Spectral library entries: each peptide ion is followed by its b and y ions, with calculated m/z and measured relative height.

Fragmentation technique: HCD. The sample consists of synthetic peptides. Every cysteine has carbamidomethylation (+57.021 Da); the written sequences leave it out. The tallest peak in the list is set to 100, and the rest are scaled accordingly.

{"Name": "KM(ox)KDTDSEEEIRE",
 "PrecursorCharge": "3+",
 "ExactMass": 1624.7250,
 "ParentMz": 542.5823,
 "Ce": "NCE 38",
 "masses": [148.060, 260.133, 276.138, 304.162, 310.657, 368.171, 402.690, 404.233, 411.687, 417.246, 476.208, 519.260, 540.729, 546.288, 605.251, 620.307, 675.331, 675.805, 735.334, 749.322, 804.373, 822.366, 891.405, 951.409, 1006.432, 1107.480, 1222.507],
 "heights": [5, 2, 11, 39, 4, 14, 6, 2, 5, 88, 4, 5, 2, 81, 1, 8, 100, 3, 5, 2, 28, 2, 30, 2, 6, 3, 3],
 "label": ["y1+", "b4++", "b2+", "y2+", "b5++", "b6++", "y6++", "b3+", "b7++", "y3+", "b8++", "b4+", "b9++", "y4+", "b10++", "b5+", "y5+", "y11++", "b6+", "y12++", "y6+", "b7+", "y7+", "b8+", "y8+", "y9+", "y10+"]}

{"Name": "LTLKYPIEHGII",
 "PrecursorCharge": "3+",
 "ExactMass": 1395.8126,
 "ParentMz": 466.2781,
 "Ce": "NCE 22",
 "masses": [132.102, 215.139, 245.186, 358.721, 389.727, 439.266, 456.318, 471.258, 535.306, 548.313, 568.309, 576.824, 591.848, 619.381, 633.366, 642.372, 681.393, 716.434, 778.446, 941.509, 958.561, 1069.604],
 "heights": [28, 26, 1, 9, 5, 4, 2, 1, 15, 6, 17, 81, 81, 33, 67, 100, 5, 2, 24, 23, 2, 3],
 "label": ["y1+", "b2+", "y2+", "b6++", "y7++", "y4+", "b4+", "y8++", "y9++", "b9++", "y5+", "b10++", "y10++", "b5+", "b11++", "y11++", "y6+", "b6+", "y7+", "y8+", "b8+", "y9+"]}

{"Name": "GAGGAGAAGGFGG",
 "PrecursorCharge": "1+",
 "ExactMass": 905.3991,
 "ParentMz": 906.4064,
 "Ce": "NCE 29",
 "masses": [129.066, 133.061, 186.087, 243.109, 280.129, 314.146, 337.151, 371.167, 394.172, 442.204, 465.209, 513.242, 536.246, 570.263, 593.268, 627.284, 664.305, 721.326, 774.353, 778.348, 831.374, 849.385],
 "heights": [4, 2, 12, 21, 27, 82, 12, 44, 28, 100, 91, 88, 33, 32, 55, 45, 19, 18, 58, 40, 14, 4],
 "label": ["b2+", "y2+", "b3+", "b4+", "y3+", "b5+", "y4+", "b6+", "y5+", "b7+", "y6+", "b8+", "y7+", "b9+", "y8+", "b10+", "y9+", "y10+", "b11+", "y11+", "b12+", "y12+"]}

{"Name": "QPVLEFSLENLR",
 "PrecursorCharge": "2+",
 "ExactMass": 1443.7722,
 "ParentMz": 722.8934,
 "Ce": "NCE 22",
 "masses": [175.119, 288.203, 325.187, 402.246, 531.289, 560.803, 610.338, 644.373, 658.864, 714.382, 731.405, 878.473, 1007.516, 1120.600, 1219.668],
 "heights": [2, 2, 2, 4, 6, 4, 2, 5, 2, 100, 16, 27, 12, 4, 1],
 "label": ["y1+", "y2+", "b3+", "y3+", "y4+", "y9++", "y10++", "y5+", "y11++", "b6+", "y6+", "y7+", "y8+", "y9+", "y10+"]}

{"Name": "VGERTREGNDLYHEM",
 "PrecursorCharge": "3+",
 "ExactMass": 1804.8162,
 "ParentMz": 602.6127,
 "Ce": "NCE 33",
 "masses": [150.058, 279.101, 414.720, 416.160, 557.765, 614.307, 692.307, 695.839, 764.369, 828.890],
 "heights": [5, 2, 1, 7, 40, 25, 2, 100, 36, 2],
 "label": ["y1+", "y2+", "b7++", "y3+", "b10++", "b11++", "y5+", "b12++", "b13++", "b14++"]}

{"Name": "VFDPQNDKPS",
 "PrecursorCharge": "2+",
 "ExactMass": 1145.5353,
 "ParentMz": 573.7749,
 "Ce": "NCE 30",
 "masses": [203.103, 247.144, 331.198, 344.667, 362.171, 393.193, 446.225, 450.707, 524.241, 560.267, 587.282, 688.326, 701.325, 785.379, 816.352, 900.406, 944.447, 1047.474],
 "heights": [43, 35, 8, 2, 35, 73, 4, 19, 3, 11, 2, 7, 3, 100, 3, 54, 1, 12],
 "label": ["y2+", "b2+", "y3+", "y6++", "b3+", "y7++", "y4+", "y8++", "y9++", "y5+", "b5+", "y6+", "b6+", "y7+", "b7+", "y8+", "b8+", "y9+"]}

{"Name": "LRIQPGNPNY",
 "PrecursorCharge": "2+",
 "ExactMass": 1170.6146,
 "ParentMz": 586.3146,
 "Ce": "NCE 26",
 "masses": [182.081, 270.192, 296.124, 383.277, 390.230, 393.177, 438.756, 495.778, 507.220, 511.335, 608.388, 661.294, 665.409, 779.452, 789.353, 902.437, 990.548],
 "heights": [9, 3, 3, 2, 11, 48, 4, 6, 2, 55, 1, 32, 5, 100, 1, 1, 9],
 "label": ["y1+", "b2+", "y2+", "b3+", "b7++", "y3+", "b8++", "b9++", "y4+", "b4+", "b5+", "y6+", "b6+", "b7+", "y7+", "y8+", "b9+"]}